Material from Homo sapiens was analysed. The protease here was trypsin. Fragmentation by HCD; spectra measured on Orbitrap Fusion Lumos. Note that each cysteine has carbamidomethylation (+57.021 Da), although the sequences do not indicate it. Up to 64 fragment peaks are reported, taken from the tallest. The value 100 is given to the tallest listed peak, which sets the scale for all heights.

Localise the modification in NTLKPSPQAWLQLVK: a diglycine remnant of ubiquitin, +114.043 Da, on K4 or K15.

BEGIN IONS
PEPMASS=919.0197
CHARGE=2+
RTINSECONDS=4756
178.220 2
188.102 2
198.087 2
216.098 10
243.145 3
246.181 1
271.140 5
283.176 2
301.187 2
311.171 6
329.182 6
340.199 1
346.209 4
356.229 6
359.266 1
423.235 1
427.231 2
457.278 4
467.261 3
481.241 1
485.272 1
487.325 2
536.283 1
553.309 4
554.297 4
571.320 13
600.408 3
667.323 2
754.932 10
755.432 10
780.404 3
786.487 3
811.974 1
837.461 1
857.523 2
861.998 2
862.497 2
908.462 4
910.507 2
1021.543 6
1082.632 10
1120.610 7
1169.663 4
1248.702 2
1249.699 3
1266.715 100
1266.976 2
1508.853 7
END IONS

Ion evidence (b4 at 571.320, y9 at 1082.632 and y11 at 1266.715) fits K4, not K15. It sits on K4: NTLK[+114.0429]PSPQAWLQLVK.

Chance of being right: 0.99
Fragment ions: 188.102: a2, 198.087: b2-H2O, 216.098: b2, 246.181: y2, 301.187: a3, 311.171: b3-H2O, 329.182: b3, 340.199: internal K[+114.0429]P, 356.229: internal LK[+114.0429], 359.266: y3, 427.231: internal K[+114.0429]PS, 457.278: internal TLK[+114.0429], 481.241: internal PSPQA, 487.325: y4, 553.309: b4-H2O, 554.297: b4-NH3, 571.320: b4, 600.408: y5, 667.323: internal PSPQAW, 754.932: y12 2+, 755.432: y12 2+ 13C, 786.487: y6, 837.461: b14-NH3 2+, 857.523: y7, 861.998: y14 2+, 862.497: y14 2+ 13C, 910.507: prec-NH3 2+, 1082.632: y9, 1169.663: y10, 1248.702: y11-H2O, 1249.699: y11-NH3, 1266.715: y11, 1508.853: y12